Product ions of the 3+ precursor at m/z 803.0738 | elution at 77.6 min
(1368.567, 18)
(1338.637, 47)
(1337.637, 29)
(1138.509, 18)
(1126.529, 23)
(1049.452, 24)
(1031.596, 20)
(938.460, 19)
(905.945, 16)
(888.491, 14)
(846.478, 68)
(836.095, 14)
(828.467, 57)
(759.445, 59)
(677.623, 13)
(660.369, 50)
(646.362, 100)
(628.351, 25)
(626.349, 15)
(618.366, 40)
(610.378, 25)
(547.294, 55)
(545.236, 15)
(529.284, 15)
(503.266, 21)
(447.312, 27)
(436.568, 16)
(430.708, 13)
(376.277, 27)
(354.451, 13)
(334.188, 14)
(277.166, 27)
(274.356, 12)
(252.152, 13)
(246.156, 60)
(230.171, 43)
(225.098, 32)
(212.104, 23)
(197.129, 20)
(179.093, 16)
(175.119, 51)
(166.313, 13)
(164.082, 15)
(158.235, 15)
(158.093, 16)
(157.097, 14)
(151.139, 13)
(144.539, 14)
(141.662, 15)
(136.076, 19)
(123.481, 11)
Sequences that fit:
  [TMT6plex]-DTTVISHSPNTSYDTALEAR, 99%
PTMs: a TMT 6/10/11-plex tag on the N-terminus
Theoretical neutral mass: 2406.1866 Da
Precursor error: +5.4 ppm
Share of listed intensity explained: 61%
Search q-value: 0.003
Protein: Angiomotin (Amot, Q8VHG2)
Peak assignments: 136.08 immonium Y; 158.09 y1-NH3; 175.12 y1; 212.10 internal PN; 225.10 internal SH; 230.17 intact tag; 246.16 y2; 529.28 b3-H2O; 547.29 b3; 618.37 a4; 628.35 b4-H2O; 646.36 b4; 660.37 y6; 759.45 b5; 828.47 b6-H2O; 846.48 b6; 938.46 y8; 1126.53 y10; 1337.64 y12; 1338.64 y12 iso1

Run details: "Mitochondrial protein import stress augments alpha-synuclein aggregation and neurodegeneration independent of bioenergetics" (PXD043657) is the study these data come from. Taxonomy: Mus musculus. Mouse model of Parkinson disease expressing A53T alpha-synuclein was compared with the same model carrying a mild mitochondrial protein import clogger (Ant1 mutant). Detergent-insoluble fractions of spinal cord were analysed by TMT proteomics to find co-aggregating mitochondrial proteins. Sample conditions: material: spinal cord, Triton X-100 insoluble fraction; extract: 0.5% Triton X-100 insoluble fraction. Proteins were proteolysed with trypsin. Recorded on Orbitrap Fusion Lumos.